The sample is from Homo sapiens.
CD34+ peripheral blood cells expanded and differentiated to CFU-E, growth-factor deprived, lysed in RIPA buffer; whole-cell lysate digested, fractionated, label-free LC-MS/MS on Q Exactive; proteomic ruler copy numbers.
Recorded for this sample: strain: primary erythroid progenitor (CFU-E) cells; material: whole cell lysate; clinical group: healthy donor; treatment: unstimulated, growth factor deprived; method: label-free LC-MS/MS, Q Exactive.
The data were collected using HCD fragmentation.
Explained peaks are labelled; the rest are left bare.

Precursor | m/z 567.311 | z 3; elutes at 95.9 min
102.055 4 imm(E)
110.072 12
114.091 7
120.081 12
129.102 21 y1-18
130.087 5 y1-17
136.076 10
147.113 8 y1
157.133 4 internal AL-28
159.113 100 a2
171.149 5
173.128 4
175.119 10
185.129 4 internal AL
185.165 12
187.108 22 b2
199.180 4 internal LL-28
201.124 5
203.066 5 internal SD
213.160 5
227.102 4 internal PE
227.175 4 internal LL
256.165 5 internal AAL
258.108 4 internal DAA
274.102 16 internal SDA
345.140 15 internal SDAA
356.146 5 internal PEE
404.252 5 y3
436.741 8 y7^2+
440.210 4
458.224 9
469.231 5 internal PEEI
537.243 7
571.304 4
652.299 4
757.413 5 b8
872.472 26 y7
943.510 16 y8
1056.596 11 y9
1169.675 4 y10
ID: SVSDAALLAPEEIKEK [0.90]
Modifications: none
Molecular formula: C74H126N18O27
Calculated monoisotopic mass: 1698.9040 Da
Cleavages seen: 7 of 15
Source protein: U3 small nucleolar ribonucleoprotein protein MPP10 (MPHOSPH10, O00566)
Position in protein: 542-557